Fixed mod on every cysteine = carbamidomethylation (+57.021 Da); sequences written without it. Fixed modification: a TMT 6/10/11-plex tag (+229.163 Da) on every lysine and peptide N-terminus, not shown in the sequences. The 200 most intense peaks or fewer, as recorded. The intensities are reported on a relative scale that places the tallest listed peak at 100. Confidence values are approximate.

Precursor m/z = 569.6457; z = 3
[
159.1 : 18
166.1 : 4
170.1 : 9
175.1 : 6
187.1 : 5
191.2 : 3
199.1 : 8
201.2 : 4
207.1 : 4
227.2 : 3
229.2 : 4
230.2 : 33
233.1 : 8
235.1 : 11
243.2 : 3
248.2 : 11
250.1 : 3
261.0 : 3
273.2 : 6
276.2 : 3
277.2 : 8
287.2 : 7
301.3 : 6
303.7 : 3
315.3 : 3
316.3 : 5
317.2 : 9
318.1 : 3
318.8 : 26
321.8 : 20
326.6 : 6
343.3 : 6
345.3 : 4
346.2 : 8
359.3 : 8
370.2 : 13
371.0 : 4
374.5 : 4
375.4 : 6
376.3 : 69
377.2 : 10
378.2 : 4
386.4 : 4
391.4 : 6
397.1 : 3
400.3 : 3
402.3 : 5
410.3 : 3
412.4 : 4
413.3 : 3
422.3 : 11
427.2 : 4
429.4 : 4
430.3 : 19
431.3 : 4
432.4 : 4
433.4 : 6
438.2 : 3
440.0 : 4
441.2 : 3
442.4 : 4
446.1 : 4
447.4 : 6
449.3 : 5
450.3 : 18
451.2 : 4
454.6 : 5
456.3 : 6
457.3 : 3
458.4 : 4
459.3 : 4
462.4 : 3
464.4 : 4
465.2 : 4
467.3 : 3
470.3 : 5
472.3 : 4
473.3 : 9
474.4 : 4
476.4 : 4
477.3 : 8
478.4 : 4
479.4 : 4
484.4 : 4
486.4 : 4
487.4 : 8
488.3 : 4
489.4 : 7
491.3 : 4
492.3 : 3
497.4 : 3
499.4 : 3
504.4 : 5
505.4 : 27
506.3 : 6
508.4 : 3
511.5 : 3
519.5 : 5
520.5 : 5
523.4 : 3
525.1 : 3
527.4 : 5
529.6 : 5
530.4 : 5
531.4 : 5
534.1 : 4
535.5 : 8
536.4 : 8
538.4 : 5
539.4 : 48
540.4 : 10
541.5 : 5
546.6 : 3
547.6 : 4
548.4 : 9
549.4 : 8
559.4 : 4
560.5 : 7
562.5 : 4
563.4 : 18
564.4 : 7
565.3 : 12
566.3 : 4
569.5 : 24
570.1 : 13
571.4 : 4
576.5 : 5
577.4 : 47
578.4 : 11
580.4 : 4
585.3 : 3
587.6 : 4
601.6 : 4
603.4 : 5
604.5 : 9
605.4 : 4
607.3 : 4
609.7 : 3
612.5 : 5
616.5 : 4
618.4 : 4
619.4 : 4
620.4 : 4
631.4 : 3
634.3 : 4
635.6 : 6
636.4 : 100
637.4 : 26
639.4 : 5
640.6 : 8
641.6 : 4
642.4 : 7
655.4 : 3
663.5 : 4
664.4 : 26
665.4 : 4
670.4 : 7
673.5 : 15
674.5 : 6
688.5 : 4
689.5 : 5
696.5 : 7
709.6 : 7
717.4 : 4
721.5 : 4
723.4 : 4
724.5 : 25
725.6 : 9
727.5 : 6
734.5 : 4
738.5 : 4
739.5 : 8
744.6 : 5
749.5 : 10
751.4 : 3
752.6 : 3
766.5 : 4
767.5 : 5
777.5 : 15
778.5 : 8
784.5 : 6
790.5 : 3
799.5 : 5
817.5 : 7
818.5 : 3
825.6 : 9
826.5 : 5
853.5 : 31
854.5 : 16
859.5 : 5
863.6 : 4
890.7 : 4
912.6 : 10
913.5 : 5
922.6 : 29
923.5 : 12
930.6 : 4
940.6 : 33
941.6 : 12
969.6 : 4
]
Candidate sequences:
* SIFFESMPYK (almost certain)
PTMs: only the fixed ones; Formula: C76[13C]8H125N13[15N]2O20S; Precursor error: -0.1 ppm; Intensity explained: 34%; Bonds covered: 9 of 9; Neutral mass: 1705.915 Da; Peptide ends: one end was not made by the enzyme
Peak labels:
mz,ion
317.2,b1
318.8,y3(2+)
376.3,y1
377.2,y1 M+1
430.3,b2
431.3,b2 M+1
536.4,b7(2+)
539.4,y2
540.4,y2 M+1
577.4,b3
578.4,b3 M+1
636.4,y3
637.4,y3 M+1
724.5,b4
725.6,b4 M+1
749.5,y4-H2O
767.5,y4
853.5,b5
922.6,b6-H2O
923.5,b6-H2O M+1
940.6,b6
941.6,b6 M+1

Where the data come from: This sample is of Homo sapiens origin. Enzymatic digestion was performed using trypsin. MS2 spectra: HCD, acquired on Orbitrap Fusion. Expect fragment mass errors of up to 0.5 m/z.